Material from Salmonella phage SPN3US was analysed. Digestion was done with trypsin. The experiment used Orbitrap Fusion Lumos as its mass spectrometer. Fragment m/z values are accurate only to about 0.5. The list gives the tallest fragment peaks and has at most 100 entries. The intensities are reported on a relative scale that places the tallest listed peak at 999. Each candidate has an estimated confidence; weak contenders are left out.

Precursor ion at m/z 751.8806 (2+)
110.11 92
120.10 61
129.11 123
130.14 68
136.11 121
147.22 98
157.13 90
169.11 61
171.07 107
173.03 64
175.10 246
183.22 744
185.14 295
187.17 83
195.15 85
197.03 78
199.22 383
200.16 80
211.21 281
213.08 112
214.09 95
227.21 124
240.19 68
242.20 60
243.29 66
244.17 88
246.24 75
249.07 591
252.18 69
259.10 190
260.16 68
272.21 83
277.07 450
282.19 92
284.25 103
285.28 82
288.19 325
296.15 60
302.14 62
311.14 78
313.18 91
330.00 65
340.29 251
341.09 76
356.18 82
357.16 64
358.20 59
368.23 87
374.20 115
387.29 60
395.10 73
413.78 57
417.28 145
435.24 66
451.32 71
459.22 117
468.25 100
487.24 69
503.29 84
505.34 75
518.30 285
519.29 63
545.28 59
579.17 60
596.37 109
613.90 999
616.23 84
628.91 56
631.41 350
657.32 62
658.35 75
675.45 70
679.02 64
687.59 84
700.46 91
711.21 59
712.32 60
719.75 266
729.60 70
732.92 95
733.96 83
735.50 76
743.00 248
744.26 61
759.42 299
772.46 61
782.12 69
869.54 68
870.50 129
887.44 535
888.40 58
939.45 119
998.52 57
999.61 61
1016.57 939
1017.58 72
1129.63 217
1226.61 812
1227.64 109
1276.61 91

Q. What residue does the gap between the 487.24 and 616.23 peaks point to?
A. A residue mass of 129.04, that of glutamate (E), matches the observed gap of 128.99.

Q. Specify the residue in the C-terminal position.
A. R = arginine.

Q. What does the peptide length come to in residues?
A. It contains 12 residues.

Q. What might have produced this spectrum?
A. M(+15.99)EPIEQQLTELR [0.99]

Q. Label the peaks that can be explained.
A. y_10 2+ = 613.90, y_8 = 1016.57, y_10 = 1226.61, a_2 = 249.07, y_7 = 887.44, b_2 = 277.07, y_5 = 631.41, y_2 = 288.19, y_6 = 759.42, y_4 = 518.30, prec-H2O 2+ = 743.00, y_1 = 175.10, y_9 = 1129.63, b_2-H2O = 259.10, y_3 = 417.28, y_7-NH3 = 870.50, a_4 = 459.22, b_3 = 374.20, y_10 M+1 = 1227.64, y_1-H2O = 157.13, b_5 = 616.23, b_3-H2O = 356.18, y_8 M+1 = 1017.58, b_4 = 487.24, y_7-H2O = 869.54, y_4 M+1 = 519.29, b_6 = 744.26, a_1 = 120.10, y_7 M+1 = 888.40, y_8-H2O = 998.52